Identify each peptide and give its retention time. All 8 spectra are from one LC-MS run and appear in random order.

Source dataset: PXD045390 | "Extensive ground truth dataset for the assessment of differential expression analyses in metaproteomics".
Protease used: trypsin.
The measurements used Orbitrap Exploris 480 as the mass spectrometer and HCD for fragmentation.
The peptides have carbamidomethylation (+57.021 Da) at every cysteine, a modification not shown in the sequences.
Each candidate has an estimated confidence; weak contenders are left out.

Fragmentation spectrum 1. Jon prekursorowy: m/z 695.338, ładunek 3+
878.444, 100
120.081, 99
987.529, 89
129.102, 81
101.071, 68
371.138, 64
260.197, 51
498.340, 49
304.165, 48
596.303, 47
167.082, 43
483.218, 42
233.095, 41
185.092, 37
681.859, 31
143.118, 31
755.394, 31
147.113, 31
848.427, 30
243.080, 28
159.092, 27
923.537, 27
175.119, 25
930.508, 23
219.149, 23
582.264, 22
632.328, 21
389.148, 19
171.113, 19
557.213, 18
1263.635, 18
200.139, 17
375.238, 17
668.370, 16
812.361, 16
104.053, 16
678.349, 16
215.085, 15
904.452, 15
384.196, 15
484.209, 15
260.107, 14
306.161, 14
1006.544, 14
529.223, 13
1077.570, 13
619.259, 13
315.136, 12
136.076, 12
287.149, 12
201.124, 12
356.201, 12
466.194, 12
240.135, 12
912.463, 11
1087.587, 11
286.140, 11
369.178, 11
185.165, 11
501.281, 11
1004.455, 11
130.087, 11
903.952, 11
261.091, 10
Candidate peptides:
#1 EMQWFVDAAKPFAGMDIK - 99%
Peaks accounted for: 147.113 [y1], 260.197 [y2], 878.444 [y8], 1006.544 [y9], 1077.570 [y10], 1263.635 [y12], 632.328 [y12++], 681.859 [y13++], 755.394 [y14++], 848.427 [y15++], 912.463 [y16++], 261.091 [b2], 389.148 [b3], 129.102 [y1-H2O], 130.087 [y1-NH3], 903.952 [y16-NH3++], 243.080 [b2-H2O], 371.138 [b3-H2O], 557.213 [b4-H2O], 233.095 [a2], 200.139 [int(AK)], 260.107 [int(MQ)], 286.140 [int(VDA)], 619.259 [int(PFAGMD)], 101.071 [imm(Q)], 104.053 [imm(M)], 120.081 [imm(F)], 159.092 [imm(W)], 904.452 [y16-NH3++ iso1]
tR = 117.7 min

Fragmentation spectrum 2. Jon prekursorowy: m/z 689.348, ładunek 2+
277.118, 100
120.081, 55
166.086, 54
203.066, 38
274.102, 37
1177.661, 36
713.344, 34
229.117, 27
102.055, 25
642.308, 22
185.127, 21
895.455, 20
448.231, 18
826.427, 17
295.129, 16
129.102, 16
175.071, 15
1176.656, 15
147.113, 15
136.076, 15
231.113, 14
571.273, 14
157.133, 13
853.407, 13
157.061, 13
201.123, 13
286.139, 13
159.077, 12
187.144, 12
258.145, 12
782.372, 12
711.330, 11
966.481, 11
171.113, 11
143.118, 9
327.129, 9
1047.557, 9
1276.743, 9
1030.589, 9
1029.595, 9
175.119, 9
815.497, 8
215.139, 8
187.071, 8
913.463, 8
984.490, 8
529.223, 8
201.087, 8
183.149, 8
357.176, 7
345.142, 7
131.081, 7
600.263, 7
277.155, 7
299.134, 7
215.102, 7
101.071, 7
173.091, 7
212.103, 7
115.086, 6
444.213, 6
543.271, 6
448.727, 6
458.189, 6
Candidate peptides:
#1 LAADAEAALSAVEF - 99%
Peaks accounted for: 166.086 [y1], 295.129 [y2], 185.127 [b2], 571.273 [b6], 642.308 [b7], 713.344 [b8], 826.427 [b9], 913.463 [b10], 984.490 [b11], 277.118 [y2-H2O], 895.455 [b10-H2O], 966.481 [b11-H2O], 157.133 [a2], 258.145 [int(SAV)], 102.055 [imm(E)], 120.081 [imm(F)]
tR = 122.9 min

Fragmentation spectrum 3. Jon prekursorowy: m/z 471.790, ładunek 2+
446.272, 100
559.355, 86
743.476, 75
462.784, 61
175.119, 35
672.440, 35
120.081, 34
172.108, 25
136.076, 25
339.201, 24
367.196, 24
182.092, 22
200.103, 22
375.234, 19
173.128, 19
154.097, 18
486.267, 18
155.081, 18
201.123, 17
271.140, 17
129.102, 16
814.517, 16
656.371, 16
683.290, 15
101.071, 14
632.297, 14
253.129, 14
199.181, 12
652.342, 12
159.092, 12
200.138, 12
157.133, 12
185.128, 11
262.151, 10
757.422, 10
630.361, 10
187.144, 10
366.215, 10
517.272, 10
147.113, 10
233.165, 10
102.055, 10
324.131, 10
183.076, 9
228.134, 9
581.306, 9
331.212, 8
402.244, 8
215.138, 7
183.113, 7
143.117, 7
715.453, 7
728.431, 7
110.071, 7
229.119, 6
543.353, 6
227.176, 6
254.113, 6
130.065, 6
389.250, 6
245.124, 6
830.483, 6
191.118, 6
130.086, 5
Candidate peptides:
#1 QAALIALSR - 99%
Peaks accounted for: 175.119 [y1], 262.151 [y2], 375.234 [y3], 446.272 [y4], 559.355 [y5], 672.440 [y6], 743.476 [y7], 814.517 [y8], 200.103 [b2], 271.140 [b3], 245.124 [y2-NH3], 182.092 [b2-H2O], 183.076 [b2-NH3], 253.129 [b3-H2O], 254.113 [b3-NH3], 366.215 [b4-H2O], 367.196 [b4-NH3], 101.071 [a1], 172.108 [a2], 462.784 [parent-H2O++], 157.133 [int(AL-CO)], 173.128 [int(LS-CO)], 183.113 [int(LS-H2O)], 185.128 [int(AL)], 199.181 [int(LI-CO)], 201.123 [int(LS)], 227.176 [int(LI)]
tR = 69.5 min

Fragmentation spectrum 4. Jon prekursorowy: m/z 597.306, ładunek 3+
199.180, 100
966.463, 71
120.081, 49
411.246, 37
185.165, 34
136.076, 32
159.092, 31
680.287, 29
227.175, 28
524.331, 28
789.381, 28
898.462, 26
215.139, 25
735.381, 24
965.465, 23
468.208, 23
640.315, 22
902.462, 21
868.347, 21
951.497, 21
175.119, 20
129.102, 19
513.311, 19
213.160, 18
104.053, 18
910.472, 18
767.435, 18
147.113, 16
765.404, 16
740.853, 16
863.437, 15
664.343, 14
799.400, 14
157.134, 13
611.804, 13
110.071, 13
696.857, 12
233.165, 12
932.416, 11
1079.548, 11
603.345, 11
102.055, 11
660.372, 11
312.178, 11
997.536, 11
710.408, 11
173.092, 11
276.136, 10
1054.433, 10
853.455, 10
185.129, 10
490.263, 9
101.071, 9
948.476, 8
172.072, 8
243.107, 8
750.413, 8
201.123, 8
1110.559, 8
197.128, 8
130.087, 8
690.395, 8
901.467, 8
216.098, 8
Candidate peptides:
#1 LVPPASDPDMGWIVHR - 99%
Peaks accounted for: 175.119 [y1], 312.178 [y2], 411.246 [y3], 524.331 [y4], 710.408 [y5], 767.435 [y6], 1110.559 [y9], 740.853 [y13++], 789.381 [y14++], 213.160 [b2], 750.413 [y6-NH3], 799.400 [b15-H2O++], 185.165 [a2], 468.208 [int(PPASD)], 104.053 [imm(M)], 110.071 [imm(H)], 159.092 [imm(W)]
Probable co-eluting peptide: GEDDRLIVVIGPCSIHDPVAAR [z=4] - 513.311 [y5], 765.404 [y7], 898.462 [b8], 997.536 [b9]
tR = 94.6 min

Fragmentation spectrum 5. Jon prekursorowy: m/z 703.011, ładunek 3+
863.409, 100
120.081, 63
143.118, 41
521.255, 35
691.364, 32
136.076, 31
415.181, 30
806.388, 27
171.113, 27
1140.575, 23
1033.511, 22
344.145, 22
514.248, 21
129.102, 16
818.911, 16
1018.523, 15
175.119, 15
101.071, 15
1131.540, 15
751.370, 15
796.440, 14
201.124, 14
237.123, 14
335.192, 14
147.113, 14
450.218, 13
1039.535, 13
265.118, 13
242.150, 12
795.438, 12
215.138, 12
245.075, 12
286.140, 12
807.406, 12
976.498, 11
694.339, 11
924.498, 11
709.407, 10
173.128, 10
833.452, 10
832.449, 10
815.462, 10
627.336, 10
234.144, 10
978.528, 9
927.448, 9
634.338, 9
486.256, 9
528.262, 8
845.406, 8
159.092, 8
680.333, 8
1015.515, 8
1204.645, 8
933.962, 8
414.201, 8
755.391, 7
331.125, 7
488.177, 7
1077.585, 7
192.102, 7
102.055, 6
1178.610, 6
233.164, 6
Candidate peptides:
#1 AVDEVLQGDFGLGDGLADTSK - 99%
Peaks accounted for: 147.113 [y1], 234.144 [y2], 335.192 [y3], 450.218 [y4], 521.255 [y5], 634.338 [y6], 691.364 [y7], 806.388 [y8], 863.409 [y9], 976.498 [y10], 1033.511 [y11], 171.113 [b2], 286.140 [b3], 415.181 [b4], 514.248 [b5], 627.336 [b6], 755.391 [b7], 927.448 [b9], 1131.540 [b11], 129.102 [y1-H2O], 159.092 [y3-H2O++], 845.406 [y9-H2O], 1015.515 [y11-H2O], 143.118 [a2], 486.256 [a5], 242.150 [int(LQ)], 245.075 [int(DE)], 344.145 [int(VDE)], 414.201 [int(LQGD)], 101.071 [imm(Q)], 102.055 [imm(E)], 120.081 [imm(F)]
tR = 115.8 min

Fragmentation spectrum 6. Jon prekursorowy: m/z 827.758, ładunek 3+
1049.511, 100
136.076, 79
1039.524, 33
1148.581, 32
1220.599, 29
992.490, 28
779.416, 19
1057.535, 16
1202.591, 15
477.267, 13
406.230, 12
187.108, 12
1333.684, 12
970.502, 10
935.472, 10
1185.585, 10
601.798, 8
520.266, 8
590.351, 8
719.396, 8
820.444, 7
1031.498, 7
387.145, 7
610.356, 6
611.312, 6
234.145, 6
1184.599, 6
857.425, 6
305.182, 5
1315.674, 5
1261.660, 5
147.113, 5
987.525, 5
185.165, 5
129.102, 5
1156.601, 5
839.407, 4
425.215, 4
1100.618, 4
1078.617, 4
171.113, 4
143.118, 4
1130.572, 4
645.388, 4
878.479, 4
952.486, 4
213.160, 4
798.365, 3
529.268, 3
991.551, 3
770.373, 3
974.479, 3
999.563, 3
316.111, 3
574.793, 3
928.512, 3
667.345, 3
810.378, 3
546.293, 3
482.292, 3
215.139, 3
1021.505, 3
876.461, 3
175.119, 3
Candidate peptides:
#1 LTGPLQCSLSYLVGGDTEIATASK - 99%
Peaks accounted for: 147.113 [y1], 234.145 [y2], 305.182 [y3], 406.230 [y4], 477.267 [y5], 590.351 [y6], 719.396 [y7], 820.444 [y8], 935.472 [y9], 992.490 [y10], 1049.511 [y11], 1148.581 [y12], 574.793 [y12++], 1261.660 [y13], 1184.599 [y23++], 215.139 [b2], 610.356 [b6], 857.425 [b8], 970.502 [b9], 1057.535 [b10], 1220.599 [b11], 1333.684 [b12], 129.102 [y1-H2O], 974.479 [y10-H2O], 1031.498 [y11-H2O], 1130.572 [y12-H2O], 839.407 [b8-H2O], 952.486 [b9-H2O], 1039.524 [b10-H2O], 1202.591 [b11-H2O], 1315.674 [b12-H2O], 185.165 [int(LV-CO)], 213.160 [int(LV)], 136.076 [imm(Y)]
tR = 119.6 min

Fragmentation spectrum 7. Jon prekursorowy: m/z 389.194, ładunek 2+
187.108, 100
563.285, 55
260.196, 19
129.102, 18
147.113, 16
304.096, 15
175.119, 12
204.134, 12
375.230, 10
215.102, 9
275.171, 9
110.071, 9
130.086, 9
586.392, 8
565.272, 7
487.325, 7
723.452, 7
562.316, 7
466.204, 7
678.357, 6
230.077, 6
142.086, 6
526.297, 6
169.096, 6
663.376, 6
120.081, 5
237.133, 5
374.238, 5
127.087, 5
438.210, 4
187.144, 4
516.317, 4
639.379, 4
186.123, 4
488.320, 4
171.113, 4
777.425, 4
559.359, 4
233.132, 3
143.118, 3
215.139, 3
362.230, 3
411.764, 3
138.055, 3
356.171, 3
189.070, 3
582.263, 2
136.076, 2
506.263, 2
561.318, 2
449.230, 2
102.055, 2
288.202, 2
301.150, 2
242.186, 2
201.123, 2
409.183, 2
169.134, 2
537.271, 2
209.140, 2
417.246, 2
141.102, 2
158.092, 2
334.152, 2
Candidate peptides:
#1 DVGMDLK - 99%
Peaks accounted for: 147.113 [y1], 260.196 [y2], 506.263 [y4], 563.285 [y5], 215.102 [b2], 129.102 [y1-H2O], 130.086 [y1-NH3], 242.186 [y2-H2O], 187.108 [a2], 189.070 [int(GM)], 304.096 [int(GMD)]
Probable co-eluting peptide: IGGDVHVLVAGK [z=3] - 171.113 [b2], 204.134 [y2], 275.171 [y3], 374.238 [y4], 487.325 [y5], 586.392 [y6], 678.357 [b7], 723.452 [y7]
tR = 59.7 min

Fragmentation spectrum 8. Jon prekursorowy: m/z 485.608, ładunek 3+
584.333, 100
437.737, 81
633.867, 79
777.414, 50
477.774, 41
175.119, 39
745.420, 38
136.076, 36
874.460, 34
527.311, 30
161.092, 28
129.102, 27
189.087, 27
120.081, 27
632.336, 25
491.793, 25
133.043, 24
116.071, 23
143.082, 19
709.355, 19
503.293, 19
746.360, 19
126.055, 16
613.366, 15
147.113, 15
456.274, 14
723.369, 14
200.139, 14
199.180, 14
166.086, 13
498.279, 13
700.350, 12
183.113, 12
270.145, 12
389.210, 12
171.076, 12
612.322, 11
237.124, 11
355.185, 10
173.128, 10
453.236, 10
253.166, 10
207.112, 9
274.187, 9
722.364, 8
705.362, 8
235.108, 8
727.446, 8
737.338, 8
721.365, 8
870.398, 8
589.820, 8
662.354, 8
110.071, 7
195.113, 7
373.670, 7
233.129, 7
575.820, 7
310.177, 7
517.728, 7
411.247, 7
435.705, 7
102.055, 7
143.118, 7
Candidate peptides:
#1 STVNAAAARPVIER - 99%
Peaks accounted for: 175.119 [y1], 613.366 [y5], 456.274 [y8++], 491.793 [y9++], 527.311 [y10++], 584.333 [y11++], 633.867 [y12++], 189.087 [b2], 575.820 [y11-NH3++], 171.076 [b2-H2O], 270.145 [b3-H2O], 632.336 [b13-NH3++], 161.092 [a2], 102.055 [imm(E)]
tR = 48.3 min